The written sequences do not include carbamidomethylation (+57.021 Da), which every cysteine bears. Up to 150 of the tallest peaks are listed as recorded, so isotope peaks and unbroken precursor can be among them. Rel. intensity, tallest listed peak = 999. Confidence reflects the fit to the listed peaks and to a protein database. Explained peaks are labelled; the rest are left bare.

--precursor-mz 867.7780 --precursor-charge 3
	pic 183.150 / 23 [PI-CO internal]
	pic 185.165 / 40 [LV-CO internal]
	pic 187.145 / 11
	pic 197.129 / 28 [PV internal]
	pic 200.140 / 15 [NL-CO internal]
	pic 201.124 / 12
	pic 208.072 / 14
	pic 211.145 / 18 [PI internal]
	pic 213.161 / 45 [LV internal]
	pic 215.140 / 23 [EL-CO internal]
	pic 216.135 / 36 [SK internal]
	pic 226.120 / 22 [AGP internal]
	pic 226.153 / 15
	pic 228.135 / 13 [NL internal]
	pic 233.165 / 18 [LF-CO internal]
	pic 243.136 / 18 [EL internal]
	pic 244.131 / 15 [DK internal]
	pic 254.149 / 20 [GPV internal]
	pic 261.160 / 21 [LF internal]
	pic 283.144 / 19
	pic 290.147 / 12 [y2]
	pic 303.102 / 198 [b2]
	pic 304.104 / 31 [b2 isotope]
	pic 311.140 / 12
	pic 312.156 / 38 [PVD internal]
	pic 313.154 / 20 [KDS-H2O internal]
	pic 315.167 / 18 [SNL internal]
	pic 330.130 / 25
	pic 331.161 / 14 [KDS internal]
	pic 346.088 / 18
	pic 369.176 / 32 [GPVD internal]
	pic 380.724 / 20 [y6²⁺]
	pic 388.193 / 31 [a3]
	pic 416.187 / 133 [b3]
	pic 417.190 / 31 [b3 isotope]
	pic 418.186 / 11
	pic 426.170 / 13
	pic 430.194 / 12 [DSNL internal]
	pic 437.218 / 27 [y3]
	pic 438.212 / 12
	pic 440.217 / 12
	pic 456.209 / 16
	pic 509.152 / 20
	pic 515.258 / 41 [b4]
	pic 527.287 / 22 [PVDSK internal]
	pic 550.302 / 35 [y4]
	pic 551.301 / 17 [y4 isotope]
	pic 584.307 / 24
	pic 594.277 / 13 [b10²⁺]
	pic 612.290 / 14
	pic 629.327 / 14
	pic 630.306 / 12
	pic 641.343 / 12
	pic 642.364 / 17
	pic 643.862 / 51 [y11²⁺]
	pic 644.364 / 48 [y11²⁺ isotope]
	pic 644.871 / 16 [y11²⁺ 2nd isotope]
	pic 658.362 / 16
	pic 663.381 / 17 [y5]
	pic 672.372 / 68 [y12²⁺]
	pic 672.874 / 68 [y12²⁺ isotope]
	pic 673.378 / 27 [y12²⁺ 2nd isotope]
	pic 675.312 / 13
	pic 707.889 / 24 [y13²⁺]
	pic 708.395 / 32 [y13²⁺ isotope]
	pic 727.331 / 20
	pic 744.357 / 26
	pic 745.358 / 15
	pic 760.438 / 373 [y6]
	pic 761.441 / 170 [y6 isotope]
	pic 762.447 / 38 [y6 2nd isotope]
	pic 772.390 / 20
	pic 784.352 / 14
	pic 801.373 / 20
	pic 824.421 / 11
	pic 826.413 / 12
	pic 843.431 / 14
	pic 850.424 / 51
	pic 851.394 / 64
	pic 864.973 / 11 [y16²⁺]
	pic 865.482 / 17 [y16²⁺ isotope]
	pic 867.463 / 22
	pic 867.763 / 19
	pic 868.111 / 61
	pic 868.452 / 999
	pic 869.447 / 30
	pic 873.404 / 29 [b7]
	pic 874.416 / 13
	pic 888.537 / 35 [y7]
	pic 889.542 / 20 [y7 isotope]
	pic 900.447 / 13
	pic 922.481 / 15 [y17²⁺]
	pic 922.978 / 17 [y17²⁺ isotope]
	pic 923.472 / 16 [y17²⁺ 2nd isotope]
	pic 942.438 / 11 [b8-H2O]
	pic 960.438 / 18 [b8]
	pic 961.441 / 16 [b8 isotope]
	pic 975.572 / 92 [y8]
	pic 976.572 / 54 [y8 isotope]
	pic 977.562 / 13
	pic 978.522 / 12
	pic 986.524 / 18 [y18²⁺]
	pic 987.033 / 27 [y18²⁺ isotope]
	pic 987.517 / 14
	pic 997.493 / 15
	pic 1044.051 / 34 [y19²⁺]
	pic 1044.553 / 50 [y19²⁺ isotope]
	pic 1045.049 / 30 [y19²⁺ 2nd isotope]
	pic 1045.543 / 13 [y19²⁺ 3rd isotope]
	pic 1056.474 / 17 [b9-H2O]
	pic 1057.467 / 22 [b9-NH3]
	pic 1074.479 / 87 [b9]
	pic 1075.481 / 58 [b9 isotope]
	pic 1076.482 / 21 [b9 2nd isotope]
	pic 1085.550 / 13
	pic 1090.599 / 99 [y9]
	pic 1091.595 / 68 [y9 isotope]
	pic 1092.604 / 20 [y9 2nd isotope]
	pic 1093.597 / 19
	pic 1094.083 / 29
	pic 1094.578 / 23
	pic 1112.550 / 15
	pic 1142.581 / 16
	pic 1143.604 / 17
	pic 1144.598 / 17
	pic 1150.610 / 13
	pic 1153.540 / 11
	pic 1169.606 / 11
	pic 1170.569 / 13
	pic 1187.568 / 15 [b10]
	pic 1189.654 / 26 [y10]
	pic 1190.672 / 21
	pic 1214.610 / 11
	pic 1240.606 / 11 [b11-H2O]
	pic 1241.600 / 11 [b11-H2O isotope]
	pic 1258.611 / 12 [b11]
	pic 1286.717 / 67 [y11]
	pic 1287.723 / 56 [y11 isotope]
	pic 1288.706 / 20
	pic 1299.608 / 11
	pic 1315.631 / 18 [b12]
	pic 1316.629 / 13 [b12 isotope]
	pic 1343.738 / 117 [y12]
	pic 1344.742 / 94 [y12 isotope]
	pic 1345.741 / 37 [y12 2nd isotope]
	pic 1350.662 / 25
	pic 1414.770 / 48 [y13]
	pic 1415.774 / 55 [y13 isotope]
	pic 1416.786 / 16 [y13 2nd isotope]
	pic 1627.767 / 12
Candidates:
- (+42.01)-MELVDKDSNLAGPVDSKPILFDR, very strong, 99%
Mass error: -1.3 ppm | Measured neutral mass: 2600.312 Da | Stretches of unproven order: M1-E2, D22-R23

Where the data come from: This sample is of Bombyx mori origin. Conditions of this sample: material: whole animal; time: pupa, day 3 post-pupation; stage: pupa. The protease used was trypsin. Fragmentation by HCD; spectra measured on Orbitrap Exploris 480.